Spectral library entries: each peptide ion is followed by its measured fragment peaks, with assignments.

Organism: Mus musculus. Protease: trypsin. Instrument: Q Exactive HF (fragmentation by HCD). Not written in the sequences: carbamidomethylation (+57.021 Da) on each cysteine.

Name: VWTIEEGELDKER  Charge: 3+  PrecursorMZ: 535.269
120.08 16
127.09 65
129.10 25
130.06 29
130.09 10
131.08 8
132.08 17
136.08 10
142.12 4
143.12 9
147.11 12
159.08 6 internal-EG-CO
159.09 28 W immonium
167.08 4
169.13 6
170.06 4
175.12 17 y_1
187.07 4 internal-EG
187.09 30
187.14 100 internal-TI-CO
195.08 5
197.13 10 internal-TI-H2O
201.12 5
203.10 4
213.09 7
213.14 5
215.14 37 internal-TI
225.12 6 internal-IE-H2O
231.10 12 internal-EE-CO
241.08 11 internal-EE-H2O
242.15 4
243.13 9 internal-IE
258.16 38 a_2
259.09 7 internal-EE
261.09 4
270.12 4 internal-WT-H2O
276.17 5
286.15 26 b_2
288.13 7 internal-WT
298.10 4
299.06 12
304.16 7 y_2
310.18 11
344.18 7 internal-TIE
353.18 6
360.20 4
383.20 6
387.20 4 b_3
415.04 4
417.72 4
418.21 4
423.72 10 y_7++
432.26 30 y_3
457.24 7
479.23 5 y_8-H2O++
483.27 5
488.24 10 y_8++
490.56 6
497.25 5
525.80 4
527.31 7
528.28 9
530.27 4
538.78 4
543.76 29 y_9-H2O++
547.28 18 y_4
552.76 30 y_9++
561.23 9
576.32 4
589.33 9
590.32 4
596.27 6
609.30 20 y_10++
611.30 9
625.30 5
642.32 18
650.82 6 b_11++
659.83 37 y_11++
660.35 34
661.37 7
679.33 6
724.39 10
743.86 4 y_12-H2O++
744.36 5 y_12-NH3++
752.87 5 y_12++
753.37 6 y_12++ M+1
759.44 12
762.42 4
789.42 9 y_6
812.43 16
840.48 5
846.43 51 y_7
852.45 7
872.52 7
954.52 15
957.46 7 y_8-H2O
975.47 41 y_8
1086.51 15 y_9-H2O
1104.51 76 y_9
1217.60 9 y_10
Estimated probability: 99%

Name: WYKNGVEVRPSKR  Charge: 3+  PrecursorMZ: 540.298
112.09 3 R-NH3 immonium
113.11 3
129.10 40
130.06 9
130.09 3
132.08 8
135.07 3
136.08 11 Y immonium
147.11 7
155.08 4
156.08 4
158.06 7
159.08 3
159.09 50 W immonium
169.10 3
170.06 11
173.09 2
175.12 33 y_1
179.08 3
187.09 2
201.09 4
203.12 2
204.74 2
231.11 5 b_3-NH3++
244.17 5
246.18 20
248.11 5
250.12 7
260.11 4
262.09 3
267.11 8
271.14 2
272.17 9
277.13 6
292.16 4 internal-YK
293.13 13
295.11 22
297.19 6
302.15 5
303.94 5
305.13 21
313.18 3
322.11 3
322.15 43 a_2
330.14 2
330.18 5
333.12 5
350.14 4
371.74 36 y_6++
393.24 3
394.18 35
416.19 3
418.24 6
422.24 12
423.91 10
427.91 4
433.22 3
449.26 8
459.24 3
476.29 92
478.25 2 b_3
478.94 3
482.27 5 internal-EVRP
485.79 4
487.29 9
514.30 16 y_9++
514.80 9
522.27 4
525.29 21
528.62 3
530.74 4
531.25 3
534.63 11 prec-NH3+++
559.76 2
562.81 12 y_10-NH3++
563.31 8
568.35 5
571.33 72 y_10++
571.74 3
577.31 3
614.32 3
626.35 6
626.86 11 y_11-NH3++
633.35 3
635.37 100 y_11++
635.76 3
636.87 7
641.37 16
678.32 3
700.38 3
708.38 5
716.90 60 y_12++
722.89 9 b_12++
735.89 8
783.45 2
854.48 4 y_7-NH3
877.40 4
967.52 6
1095.61 7
1258.68 4
Estimated probability: 99%